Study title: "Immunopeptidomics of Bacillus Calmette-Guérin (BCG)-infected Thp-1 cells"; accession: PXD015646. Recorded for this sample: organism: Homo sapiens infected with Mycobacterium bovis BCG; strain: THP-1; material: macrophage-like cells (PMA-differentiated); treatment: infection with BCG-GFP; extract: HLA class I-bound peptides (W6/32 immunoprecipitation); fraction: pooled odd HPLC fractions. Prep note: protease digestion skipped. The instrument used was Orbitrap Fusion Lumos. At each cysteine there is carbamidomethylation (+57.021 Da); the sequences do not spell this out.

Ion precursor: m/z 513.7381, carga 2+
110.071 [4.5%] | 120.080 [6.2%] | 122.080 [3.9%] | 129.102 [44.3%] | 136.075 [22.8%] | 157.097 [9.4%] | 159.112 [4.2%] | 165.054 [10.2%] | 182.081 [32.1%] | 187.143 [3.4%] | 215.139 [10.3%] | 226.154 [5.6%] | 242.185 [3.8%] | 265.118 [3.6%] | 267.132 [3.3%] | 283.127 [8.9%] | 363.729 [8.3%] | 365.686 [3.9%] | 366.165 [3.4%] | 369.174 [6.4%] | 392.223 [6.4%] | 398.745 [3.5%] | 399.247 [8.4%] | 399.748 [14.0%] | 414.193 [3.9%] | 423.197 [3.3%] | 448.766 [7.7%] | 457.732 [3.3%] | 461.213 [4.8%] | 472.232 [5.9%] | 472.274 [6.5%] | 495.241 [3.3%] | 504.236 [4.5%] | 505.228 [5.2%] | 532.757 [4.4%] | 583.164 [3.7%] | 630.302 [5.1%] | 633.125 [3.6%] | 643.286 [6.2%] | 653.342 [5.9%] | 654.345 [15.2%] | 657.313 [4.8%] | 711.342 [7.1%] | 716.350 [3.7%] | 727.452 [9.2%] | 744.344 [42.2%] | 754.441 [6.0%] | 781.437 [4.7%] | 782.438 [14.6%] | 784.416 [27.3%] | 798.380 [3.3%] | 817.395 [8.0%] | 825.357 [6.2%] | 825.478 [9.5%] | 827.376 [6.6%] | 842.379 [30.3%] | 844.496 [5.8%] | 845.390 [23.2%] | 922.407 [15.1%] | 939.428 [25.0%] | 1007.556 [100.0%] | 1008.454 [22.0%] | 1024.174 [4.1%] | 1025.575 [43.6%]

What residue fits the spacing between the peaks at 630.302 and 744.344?
Measured gap 114.042 versus residue mass 114.043: a match to asparagine (N).

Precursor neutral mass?
Multiplying (m/z − 1.00728) by 2 gives a neutral mass of 1025.462 Da.

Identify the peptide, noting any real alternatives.
- SPMRTGNTY | 0.99

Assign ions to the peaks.
182.081 y1, 283.127 y2, 711.342 y6, 842.379 y7, 939.428 y8, 472.232 b4, 630.302 b6, 744.344 b7, 845.390 b8, 423.197 b8++, 265.118 y2-H2O, 825.357 y7-NH3, 922.407 y8-NH3, 461.213 y8-H2O++, 827.376 b8-H2O, 414.193 b8-H2O++, 157.097 a2, 716.350 a7, 817.395 a8, 505.228 precursor-NH3++, 657.313 int(PMRTGN), 136.075 Imm-Y